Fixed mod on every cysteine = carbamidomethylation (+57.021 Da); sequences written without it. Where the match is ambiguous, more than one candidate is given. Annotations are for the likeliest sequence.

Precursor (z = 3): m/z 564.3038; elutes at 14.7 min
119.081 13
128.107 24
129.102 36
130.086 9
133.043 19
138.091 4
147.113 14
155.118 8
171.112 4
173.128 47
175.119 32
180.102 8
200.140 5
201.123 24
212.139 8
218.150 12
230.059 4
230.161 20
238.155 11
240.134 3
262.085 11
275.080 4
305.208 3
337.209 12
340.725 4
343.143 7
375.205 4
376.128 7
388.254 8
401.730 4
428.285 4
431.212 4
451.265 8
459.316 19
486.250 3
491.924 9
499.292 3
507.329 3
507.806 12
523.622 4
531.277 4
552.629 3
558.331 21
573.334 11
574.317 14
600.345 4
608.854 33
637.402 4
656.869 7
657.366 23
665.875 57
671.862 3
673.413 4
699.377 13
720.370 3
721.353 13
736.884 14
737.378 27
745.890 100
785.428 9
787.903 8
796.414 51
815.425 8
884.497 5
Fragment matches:
745.890,y12^2
665.875,y11^2
796.414,y13^2
173.128,a2
608.854,y10^2
175.119,y1
737.378,y12-NH3^2
201.123,b2
657.366,y11-NH3^2
558.331,y9^2
230.161,y3^2
133.043,Imm-C(cam)
459.316,y3
736.884,y12-H2O^2
507.806,y8^2
337.209,y5^2
262.085,internal TC
785.428,y6-NH3
451.265,y7^2
787.903,y13-NH3^2
343.143,b3-H2O
656.869,y11-H2O^2
376.128,internal TCN
884.497,y7-NH3
531.277,y13^3
600.345,y10-NH3^2
275.080,internal CN
401.730,y6^2
673.413,y5
499.292,y8-NH3^2
Ranked matches: {"VTCNTTLVEVDKRR": "high, 99%"}
Mods: only the fixed ones | Elemental formula: C69H123N23O24S | Mass error: +3.8 ppm | Intensity explained: 68% | Bond coverage: 11 of 13 | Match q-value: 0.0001 | Organism: Roseburia intestinalis | Observed mass: 1689.890 Da | Order not shown by the fragments: V10-D11, K12-R13

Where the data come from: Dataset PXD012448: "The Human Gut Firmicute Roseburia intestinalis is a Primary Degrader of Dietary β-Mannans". organism=Roseburia intestinalis L1-82. Cleavage enzyme: trypsin. Data were collected with HCD fragmentation on Q Exactive.